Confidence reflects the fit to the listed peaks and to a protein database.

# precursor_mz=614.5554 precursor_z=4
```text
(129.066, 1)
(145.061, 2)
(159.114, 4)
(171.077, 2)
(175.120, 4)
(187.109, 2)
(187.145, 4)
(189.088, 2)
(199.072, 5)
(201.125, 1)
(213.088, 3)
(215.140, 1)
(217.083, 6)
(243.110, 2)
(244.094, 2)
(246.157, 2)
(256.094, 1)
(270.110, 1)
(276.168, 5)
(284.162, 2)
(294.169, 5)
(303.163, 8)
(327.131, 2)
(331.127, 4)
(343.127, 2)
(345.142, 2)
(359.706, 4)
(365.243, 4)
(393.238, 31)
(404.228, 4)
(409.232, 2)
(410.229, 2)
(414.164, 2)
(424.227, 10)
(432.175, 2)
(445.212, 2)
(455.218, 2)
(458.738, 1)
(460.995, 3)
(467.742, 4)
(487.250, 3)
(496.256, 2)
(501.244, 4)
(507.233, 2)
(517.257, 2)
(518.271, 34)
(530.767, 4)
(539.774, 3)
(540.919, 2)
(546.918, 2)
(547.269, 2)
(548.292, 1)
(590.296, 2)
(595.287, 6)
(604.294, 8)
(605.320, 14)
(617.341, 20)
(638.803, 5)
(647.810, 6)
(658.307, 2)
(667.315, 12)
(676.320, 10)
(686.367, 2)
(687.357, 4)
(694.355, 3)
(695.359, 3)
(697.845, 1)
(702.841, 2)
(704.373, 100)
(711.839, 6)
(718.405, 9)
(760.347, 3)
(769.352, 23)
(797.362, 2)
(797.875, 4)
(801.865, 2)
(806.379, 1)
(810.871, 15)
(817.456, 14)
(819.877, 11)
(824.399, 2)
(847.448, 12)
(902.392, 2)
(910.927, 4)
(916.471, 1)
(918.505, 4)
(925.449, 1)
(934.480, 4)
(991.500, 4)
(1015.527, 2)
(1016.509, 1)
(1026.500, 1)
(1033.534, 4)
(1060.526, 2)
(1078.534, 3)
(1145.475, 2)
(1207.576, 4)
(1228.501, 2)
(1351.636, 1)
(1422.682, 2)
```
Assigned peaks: 175.120 y1 +R; 276.168 y2 +T; 404.228 y3 +Q; 518.271 y4 +N; 617.341 y5 +V; 704.373 y6 +S; 817.456 y7 +I; 409.232 y7^2+; 918.505 y8 +T; 1033.534 y9 +D; 294.169 b2 +RH; 393.238 b3 +V; 605.320 b5 +PD; 303.163 b5^2+; 718.405 b6 +L; 359.706 b6^2+; 847.448 b7 +E; 424.227 b7^2+; 934.480 b8 +S; 467.742 b8^2+; 991.500 b9 +G; 496.256 b9^2+; 1078.534 b10 +S; 539.774 b10^2+; 1207.576 b11 +E; 604.294 b11^2+; 647.810 b12^2+ +S; 1351.636 b13 +G; 676.320 b13^2+; 1422.682 b14 +A; 711.839 b14^2+; 769.352 b15^2+ +D; 819.877 b16^2+ +T; 546.918 b16^3+; 1026.500 b20^2+; 501.244 y4-NH3; 686.367 y6-H2O; 1015.527 y9-H2O; 1016.509 y9-NH3; 916.471 b8-H2O; 458.738 b8-H2O^2+; 487.250 b9-H2O^2+; 1060.526 b10-H2O; 530.767 b10-H2O^2+; 595.287 b11-H2O^2+; 638.803 b12-H2O^2+; 667.315 b13-H2O^2+; 760.347 b15-H2O^2+; 810.871 b16-H2O^2+; 910.927 b18-H2O^2+; 365.243 a3; 129.066 int(GA); 145.061 int(SG); 159.114 int(SV-CO); 187.109 int(SV); 187.145 int(TI-CO); 189.088 int(ES-CO); 199.072 int(ES-H2O); 201.125 int(IS); 213.088 int(PD); 215.140 int(TI); 217.083 int(ES); 243.110 int(NQ); 244.094 int(GAD); 331.127 int(SGAD); 345.142 int(ESGA); 455.218 int(PDLE)
Putative peptide: RHVPDLESGSESGADTISVNQTR [99%]
Chemical formula: C99H163N33O40; Monoisotopic mass: 2454.1735 Da; Protein match: Rho GTPase-activating protein 7 (DLC1, Q96QB1); Position in protein: 388-410; Precursor neutral mass: 2454.192 Da

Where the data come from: The biological material was derived from Homo sapiens. Enzyme used for proteolysis: trypsin. MS/MS fragmentation: HCD.